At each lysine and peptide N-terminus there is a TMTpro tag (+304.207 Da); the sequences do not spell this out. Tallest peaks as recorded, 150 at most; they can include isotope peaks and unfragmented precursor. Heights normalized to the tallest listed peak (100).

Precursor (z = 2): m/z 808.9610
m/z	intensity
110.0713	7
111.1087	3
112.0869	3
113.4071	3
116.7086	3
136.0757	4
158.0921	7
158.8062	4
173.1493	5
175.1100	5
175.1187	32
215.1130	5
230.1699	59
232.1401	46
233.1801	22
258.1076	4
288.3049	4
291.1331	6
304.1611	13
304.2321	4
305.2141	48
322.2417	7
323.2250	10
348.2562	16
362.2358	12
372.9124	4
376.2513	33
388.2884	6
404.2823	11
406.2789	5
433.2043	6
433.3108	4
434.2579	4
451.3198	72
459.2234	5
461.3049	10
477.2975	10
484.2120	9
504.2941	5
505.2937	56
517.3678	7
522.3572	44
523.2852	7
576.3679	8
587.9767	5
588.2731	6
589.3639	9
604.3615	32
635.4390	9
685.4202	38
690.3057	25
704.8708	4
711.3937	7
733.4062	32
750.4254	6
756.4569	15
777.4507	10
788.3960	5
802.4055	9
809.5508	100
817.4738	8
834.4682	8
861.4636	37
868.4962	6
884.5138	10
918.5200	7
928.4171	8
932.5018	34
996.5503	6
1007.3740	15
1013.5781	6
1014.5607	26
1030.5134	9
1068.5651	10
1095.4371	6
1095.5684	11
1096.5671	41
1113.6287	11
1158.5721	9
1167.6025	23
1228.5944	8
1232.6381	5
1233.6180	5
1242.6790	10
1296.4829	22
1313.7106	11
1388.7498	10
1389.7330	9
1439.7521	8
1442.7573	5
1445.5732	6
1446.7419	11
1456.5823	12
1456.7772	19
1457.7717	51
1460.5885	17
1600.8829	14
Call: AEVEQAYAK
Match confidence: 99%
Mods: only the fixed ones; Precursor error: +0.5 ppm; Explained intensity: 34%; Cleavages seen: 8 of 8; Residues whose order the peaks leave open: none
Peak identities:
451.32	y1
522.36	y2
685.42	y3
756.46	y4
884.51	y5
376.25	b1
505.29	b2
604.36	b3
733.41	b4
861.46	b5
932.50	b6
1095.57	b7
433.31	y1-H2O
348.26	a1
477.30	a2
576.37	a3
136.08	Y immonium
305.21	intact tag

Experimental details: Source organism: Mus musculus. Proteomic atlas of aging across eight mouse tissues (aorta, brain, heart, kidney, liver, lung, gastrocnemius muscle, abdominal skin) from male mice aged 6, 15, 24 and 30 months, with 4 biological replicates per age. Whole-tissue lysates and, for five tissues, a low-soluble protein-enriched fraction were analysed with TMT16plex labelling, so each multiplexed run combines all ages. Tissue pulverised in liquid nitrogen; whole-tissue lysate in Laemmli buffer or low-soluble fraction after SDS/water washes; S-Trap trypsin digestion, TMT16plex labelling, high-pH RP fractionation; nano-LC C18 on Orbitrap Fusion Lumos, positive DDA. Sample conditions: strain: C57BL/6J; genotype: wild type; mixed in run: ages 6, 15, 24 and 30 months. Digestion of the proteins employed trypsin. The measurements were made on Orbitrap Fusion Lumos.